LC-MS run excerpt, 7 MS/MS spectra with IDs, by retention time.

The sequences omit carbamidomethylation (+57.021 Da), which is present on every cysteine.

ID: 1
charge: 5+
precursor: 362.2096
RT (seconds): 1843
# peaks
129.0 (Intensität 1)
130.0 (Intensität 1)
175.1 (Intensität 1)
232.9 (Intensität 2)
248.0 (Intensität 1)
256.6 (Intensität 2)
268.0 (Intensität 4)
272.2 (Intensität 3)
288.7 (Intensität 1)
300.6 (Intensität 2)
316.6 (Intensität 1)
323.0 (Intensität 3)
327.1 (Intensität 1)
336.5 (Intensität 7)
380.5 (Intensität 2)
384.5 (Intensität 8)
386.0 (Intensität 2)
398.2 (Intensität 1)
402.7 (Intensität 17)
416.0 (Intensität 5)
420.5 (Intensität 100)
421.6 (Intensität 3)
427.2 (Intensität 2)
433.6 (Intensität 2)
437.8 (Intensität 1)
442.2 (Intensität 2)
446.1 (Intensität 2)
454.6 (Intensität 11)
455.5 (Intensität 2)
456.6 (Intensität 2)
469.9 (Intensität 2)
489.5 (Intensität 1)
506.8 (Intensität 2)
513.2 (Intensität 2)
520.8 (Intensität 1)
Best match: (+42.01)-SAAEKKPASKAPAGKAPR (confidence 0.90)
Error: +0.2 ppm | Protein's organism: Schizosaccharomyces pombe | Observed mass: 1806.012 Da
What each peak is: 384.5 = y12^3 or y8^2; 469.9 = y14^3

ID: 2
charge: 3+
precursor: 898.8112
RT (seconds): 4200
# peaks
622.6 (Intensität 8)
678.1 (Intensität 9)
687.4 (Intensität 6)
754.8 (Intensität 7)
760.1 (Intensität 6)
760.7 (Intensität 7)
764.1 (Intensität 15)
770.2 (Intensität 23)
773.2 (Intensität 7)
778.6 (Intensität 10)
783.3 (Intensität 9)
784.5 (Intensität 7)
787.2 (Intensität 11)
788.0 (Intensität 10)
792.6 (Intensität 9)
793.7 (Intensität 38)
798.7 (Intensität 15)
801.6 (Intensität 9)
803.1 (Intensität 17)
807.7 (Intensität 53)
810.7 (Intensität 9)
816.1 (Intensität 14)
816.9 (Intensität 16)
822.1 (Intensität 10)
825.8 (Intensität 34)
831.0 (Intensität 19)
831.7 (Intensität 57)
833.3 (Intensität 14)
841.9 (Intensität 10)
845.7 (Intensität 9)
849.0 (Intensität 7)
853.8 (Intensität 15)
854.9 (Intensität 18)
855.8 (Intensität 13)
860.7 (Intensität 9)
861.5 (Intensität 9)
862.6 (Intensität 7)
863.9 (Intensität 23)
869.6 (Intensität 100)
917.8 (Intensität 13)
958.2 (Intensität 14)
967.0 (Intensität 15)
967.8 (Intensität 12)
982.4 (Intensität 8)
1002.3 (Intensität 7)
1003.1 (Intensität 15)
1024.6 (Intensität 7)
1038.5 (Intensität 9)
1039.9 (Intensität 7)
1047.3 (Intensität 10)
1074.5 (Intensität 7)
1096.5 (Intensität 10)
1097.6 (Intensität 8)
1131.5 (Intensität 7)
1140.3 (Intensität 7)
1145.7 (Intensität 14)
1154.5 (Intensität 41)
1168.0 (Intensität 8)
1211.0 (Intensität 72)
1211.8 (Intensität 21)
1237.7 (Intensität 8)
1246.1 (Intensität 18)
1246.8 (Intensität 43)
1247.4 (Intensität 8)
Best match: DTKAEVKKQSKETMTKVCTLIANA (confidence 0.90)
Error: +1.0 ppm | Protein's organism: Schizosaccharomyces pombe | Observed mass: 2693.412 Da
What each peak is: 622.6 = b11^2; 803.1 = b14^2; 807.7 = b21^3; 860.7 = y23^3; 861.5 = y8; 869.6 = b23^3; 917.8 = b16^2; 967.0 = b17^2; 1047.3 = b18^2; 1140.3 = y20^2; 1154.5 = b20^2; 1211.0 = b21^2; 1246.1 = b22^2

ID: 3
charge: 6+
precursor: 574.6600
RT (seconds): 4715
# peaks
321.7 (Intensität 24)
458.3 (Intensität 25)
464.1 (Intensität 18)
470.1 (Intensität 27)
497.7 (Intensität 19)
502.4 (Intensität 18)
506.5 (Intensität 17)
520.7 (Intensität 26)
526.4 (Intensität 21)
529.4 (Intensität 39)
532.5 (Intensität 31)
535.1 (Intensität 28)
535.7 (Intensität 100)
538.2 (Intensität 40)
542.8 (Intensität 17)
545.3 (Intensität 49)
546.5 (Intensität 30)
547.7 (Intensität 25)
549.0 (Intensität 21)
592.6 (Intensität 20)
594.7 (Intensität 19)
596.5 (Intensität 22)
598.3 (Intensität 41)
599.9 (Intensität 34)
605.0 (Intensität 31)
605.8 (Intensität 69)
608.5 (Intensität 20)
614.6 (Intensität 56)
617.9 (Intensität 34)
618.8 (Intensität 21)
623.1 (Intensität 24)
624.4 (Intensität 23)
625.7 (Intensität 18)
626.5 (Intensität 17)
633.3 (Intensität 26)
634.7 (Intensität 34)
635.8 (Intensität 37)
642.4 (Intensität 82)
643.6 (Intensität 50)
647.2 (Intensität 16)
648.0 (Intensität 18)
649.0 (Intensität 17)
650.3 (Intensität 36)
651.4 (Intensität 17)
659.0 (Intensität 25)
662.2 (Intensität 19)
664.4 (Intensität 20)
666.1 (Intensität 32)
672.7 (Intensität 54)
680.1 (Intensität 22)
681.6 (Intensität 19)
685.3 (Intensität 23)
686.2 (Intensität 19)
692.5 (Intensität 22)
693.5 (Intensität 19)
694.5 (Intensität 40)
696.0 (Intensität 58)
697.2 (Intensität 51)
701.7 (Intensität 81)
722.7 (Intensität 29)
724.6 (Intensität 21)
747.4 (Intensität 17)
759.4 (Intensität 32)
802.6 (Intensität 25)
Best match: DRPYTRERAVYPVPLLKERKFWPSVARL (confidence 0.90)
Error: +0.4 ppm | Protein's organism: Schizosaccharomyces pombe | Observed mass: 3441.916 Da
What each peak is: 458.3 = y4; 545.3 = y5; 623.1 = b10^2; 624.4 = y6-18; 633.3 = b5; 642.4 = y6; 802.6 = b13^2

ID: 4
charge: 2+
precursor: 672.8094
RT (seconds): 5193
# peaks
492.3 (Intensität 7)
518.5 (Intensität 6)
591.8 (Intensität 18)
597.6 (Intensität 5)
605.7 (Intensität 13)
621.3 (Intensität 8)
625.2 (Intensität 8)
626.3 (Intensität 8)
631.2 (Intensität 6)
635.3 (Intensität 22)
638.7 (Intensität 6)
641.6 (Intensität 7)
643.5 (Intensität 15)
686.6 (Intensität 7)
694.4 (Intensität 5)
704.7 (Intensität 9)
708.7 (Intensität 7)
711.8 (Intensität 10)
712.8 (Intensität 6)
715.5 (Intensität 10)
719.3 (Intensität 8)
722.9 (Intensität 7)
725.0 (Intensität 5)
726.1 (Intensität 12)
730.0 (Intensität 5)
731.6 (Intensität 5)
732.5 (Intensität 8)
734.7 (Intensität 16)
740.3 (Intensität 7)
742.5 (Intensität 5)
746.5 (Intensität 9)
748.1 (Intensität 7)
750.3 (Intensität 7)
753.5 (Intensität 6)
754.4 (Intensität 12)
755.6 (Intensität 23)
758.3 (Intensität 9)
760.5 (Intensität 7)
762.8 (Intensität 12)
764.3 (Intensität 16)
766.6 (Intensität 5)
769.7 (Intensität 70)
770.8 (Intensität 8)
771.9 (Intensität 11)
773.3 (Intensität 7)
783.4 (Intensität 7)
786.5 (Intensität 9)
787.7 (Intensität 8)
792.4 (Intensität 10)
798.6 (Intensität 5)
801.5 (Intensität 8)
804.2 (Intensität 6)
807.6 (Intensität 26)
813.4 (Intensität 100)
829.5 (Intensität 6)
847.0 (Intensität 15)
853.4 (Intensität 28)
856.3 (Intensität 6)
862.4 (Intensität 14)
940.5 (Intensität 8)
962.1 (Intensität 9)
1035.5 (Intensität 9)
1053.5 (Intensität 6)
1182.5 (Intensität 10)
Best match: DIHQMEVSLESG (confidence 0.90)
Error: +1.1 ppm | Protein's organism: Schizosaccharomyces pombe | Observed mass: 1343.604 Da
What each peak is: 492.3 = y5; 625.2 = b5; 754.4 = b6; 853.4 = b7; 940.5 = b8; 1035.5 = b9-18; 1053.5 = b9; 1182.5 = b10

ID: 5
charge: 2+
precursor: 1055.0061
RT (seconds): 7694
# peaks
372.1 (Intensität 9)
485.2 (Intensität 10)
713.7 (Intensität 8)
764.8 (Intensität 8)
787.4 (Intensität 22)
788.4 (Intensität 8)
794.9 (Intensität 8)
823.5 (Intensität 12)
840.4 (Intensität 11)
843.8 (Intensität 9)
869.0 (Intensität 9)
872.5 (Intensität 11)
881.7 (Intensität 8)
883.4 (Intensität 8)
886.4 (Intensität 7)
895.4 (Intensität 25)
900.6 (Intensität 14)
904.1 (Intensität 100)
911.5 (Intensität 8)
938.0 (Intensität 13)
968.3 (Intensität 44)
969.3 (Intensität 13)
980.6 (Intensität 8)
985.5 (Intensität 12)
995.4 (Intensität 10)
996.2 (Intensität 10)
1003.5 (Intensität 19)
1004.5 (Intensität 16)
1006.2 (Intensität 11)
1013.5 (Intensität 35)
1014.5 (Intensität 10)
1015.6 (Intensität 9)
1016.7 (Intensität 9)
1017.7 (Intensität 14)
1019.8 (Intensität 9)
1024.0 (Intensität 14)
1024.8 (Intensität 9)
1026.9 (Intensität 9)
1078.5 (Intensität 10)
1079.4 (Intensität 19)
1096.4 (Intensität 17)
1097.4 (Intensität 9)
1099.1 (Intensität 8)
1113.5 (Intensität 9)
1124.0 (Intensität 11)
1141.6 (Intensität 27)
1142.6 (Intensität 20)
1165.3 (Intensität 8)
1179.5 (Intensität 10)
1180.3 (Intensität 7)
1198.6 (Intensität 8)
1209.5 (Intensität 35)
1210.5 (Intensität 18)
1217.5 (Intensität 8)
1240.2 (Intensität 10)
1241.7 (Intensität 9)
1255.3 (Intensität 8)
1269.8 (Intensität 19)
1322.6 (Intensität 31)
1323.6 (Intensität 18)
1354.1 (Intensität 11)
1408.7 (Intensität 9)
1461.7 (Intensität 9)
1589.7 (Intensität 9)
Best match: (+42.01)-MESLQRLLQGARMGTGMMG (confidence 0.99)
Error: -1.1 ppm | Protein's organism: Schizosaccharomyces pombe | Observed mass: 2107.998 Da
What each peak is: 372.1 = b3-18; 485.2 = b4-18; 787.4 = b6; 788.4 = b6 M+1; 794.9 = y15-18^2; 840.4 = y8; 872.5 = a7; 883.4 = b7-17; 886.4 = b16^2; 900.6 = b7; 904.1 = y17^2; 911.5 = y9; 968.3 = y10; 969.3 = y10 M+1; 985.5 = a8; 1013.5 = b8; 1014.5 = b8 M+1; 1017.7 = b18^2; 1078.5 = y11-18; 1079.4 = y11-17; 1096.4 = y11; 1097.4 = y11 M+1; 1141.6 = b9; 1142.6 = b9 M+1; 1198.6 = b10; 1209.5 = y12; 1210.5 = y12 M+1; 1241.7 = a11; 1269.8 = b11; 1322.6 = y13; 1323.6 = y13 M+1; 1408.7 = b12-17; 1461.7 = y14-17; 1589.7 = y15-17

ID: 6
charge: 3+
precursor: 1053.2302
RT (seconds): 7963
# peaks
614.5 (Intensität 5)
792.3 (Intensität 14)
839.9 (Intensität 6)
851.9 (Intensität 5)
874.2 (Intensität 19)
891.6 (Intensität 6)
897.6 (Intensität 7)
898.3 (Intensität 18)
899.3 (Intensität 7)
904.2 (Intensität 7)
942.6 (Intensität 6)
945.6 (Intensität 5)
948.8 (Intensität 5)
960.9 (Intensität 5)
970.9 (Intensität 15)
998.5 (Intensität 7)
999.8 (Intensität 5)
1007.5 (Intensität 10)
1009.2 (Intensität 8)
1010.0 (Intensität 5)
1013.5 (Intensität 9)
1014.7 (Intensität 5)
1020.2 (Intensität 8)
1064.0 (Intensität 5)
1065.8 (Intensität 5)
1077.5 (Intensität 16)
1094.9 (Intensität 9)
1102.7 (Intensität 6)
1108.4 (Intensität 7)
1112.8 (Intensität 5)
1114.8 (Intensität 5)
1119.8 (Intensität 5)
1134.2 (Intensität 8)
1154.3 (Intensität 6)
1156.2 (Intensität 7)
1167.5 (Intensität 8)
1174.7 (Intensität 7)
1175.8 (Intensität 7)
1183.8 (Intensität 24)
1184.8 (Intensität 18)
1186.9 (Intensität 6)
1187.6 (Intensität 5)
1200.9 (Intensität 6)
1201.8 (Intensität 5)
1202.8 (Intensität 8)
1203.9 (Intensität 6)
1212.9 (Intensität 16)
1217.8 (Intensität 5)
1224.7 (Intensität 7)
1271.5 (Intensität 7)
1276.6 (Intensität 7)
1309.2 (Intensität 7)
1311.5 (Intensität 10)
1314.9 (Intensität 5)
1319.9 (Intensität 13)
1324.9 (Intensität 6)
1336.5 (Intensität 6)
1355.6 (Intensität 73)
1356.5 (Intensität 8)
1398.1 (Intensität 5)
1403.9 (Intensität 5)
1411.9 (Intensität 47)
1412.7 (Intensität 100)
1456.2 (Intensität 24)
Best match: DQIKQIIQQEDSMLEIIQLVGKSALSET (confidence 0.90)
Error: +3.2 ppm | Protein's organism: Schizosaccharomyces pombe | Observed mass: 3156.669 Da
What each peak is: 792.3 = y8; 970.9 = b26^3; 1013.5 = b17^2; 1077.5 = b18^2 or b9-18; 1134.2 = b19^2; 1183.8 = b20^2; 1224.7 = b10; 1319.9 = b23^2; 1355.6 = b24^2; 1411.9 = b25^2

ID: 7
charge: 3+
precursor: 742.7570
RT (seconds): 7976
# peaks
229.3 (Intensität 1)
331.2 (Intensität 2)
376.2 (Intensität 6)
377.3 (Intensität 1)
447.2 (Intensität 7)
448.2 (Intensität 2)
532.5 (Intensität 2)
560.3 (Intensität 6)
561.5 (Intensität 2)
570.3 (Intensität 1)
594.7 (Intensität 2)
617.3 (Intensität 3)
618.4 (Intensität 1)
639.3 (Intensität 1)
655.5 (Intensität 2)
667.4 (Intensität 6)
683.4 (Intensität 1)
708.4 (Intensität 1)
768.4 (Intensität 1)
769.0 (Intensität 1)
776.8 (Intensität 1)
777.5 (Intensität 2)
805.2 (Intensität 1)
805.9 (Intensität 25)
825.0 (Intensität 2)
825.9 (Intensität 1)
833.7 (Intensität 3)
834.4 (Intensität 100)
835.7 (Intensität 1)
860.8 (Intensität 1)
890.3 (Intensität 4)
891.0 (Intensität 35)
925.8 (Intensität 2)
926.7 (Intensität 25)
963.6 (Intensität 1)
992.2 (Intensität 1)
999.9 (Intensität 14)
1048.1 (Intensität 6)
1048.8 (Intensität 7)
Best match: DLFAIGGIPSVLKYLHAEGLI (confidence 0.90)
Error: +1.4 ppm | Protein's organism: Schizosaccharomyces pombe | Observed mass: 2225.249 Da
What each peak is: 376.2 = b3; 377.3 = b3 M+1; 447.2 = b4; 448.2 = b4 M+1; 560.3 = b5; 617.3 = b6; 618.4 = b6 M+1; 805.9 = y15^2; 825.0 = y16-18^2; 834.4 = y16^2; 891.0 = y17^2; 999.9 = y19^2; 1048.1 = b20^2

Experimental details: Sample species: Schizosaccharomyces pombe OY26. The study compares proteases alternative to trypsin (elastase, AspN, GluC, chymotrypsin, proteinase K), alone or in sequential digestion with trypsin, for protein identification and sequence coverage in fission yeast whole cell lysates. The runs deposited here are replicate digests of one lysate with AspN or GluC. Cells lysed in RIPA with protease inhibitors, short in-gel run on 4-12% Bis-Tris gel, reduction/alkylation, in-gel digestion (AspN or GluC, 16 h), C18 StageTip desalting; nanoLC C18 110 min gradient, Orbitrap Elite, top-20 CID in ion trap. The sample: strain: oy26; material: whole cell lysate; extract: in-gel digest with AspN. Digestion enzyme: Asp-N. Acquisition: CID on LTQ Orbitrap Elite. Fragment tolerance: 0.5 m/z.